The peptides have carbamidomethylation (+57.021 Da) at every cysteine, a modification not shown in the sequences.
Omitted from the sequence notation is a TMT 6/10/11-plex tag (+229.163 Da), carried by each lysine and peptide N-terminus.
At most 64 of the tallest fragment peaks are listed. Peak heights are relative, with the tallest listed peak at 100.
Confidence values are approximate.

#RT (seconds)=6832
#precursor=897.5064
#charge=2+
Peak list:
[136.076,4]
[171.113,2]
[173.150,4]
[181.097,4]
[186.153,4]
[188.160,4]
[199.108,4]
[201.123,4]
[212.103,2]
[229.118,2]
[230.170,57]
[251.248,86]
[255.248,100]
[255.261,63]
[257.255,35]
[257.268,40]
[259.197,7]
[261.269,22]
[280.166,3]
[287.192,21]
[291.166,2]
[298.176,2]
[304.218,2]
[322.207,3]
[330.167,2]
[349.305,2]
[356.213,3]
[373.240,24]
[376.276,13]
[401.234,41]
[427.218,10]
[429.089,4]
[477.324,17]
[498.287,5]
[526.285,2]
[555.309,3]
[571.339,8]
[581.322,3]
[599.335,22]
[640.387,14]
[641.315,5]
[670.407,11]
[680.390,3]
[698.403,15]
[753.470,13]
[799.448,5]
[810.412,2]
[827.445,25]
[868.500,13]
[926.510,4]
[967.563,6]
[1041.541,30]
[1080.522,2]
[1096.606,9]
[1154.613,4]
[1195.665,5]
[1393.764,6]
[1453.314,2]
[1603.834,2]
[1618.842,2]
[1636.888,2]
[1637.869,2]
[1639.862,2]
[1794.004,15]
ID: GNPTVEVDLYTK - very strong, 99%
Mods: only the fixed ones; Chemical formula: C75[13C]8H134N16[15N]2O25; Theoretical neutral mass: 1792.9977 Da; Error: +0.3 ppm; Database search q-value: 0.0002; Precursor neutral mass: 1792.998 Da; Residues whose order the peaks leave open: none
Fragment assignments:
- 230.170: cleaved tag
- 401.234: b2
- 1041.541: b8
- 827.445: b6
- 373.240: a2
- 599.335: b4
- 287.192: b1
- 477.324: y2
- 1794.004: prec
- 698.403: b5
- 640.387: y3
- 376.276: y1
- 753.470: y4
- 868.500: y5
- 670.407: a5
- 427.218: internal PTVE
- 1096.606: y7
- 571.339: a4
- 259.197: a1
- 1393.764: y10
- 967.563: y6
- 799.448: a6
- 641.315: internal PTVEVD
- 498.287: b3
- 926.510: b7
- 136.076: immonium Y
- 680.390: b5-H2O
- 581.322: b4-H2O
- 280.166: internal PTV-H2O
- 298.176: internal PTV
- 330.167: internal TVE
- 810.412: b6-NH3
- 526.285: internal PTVEV

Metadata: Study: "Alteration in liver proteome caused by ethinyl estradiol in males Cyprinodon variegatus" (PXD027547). Sample: Cyprinodon variegatus. Experimental condition: run type: fraction series; material: liver; sex: male; TMT mix: 5 ethinyl estradiol 100 ng/L pools and 5 solvent control (DMSO) pools; time: 7 days exposure. Digestion protease: trypsin. Tandem mass spectra were obtained on LTQ Orbitrap Elite.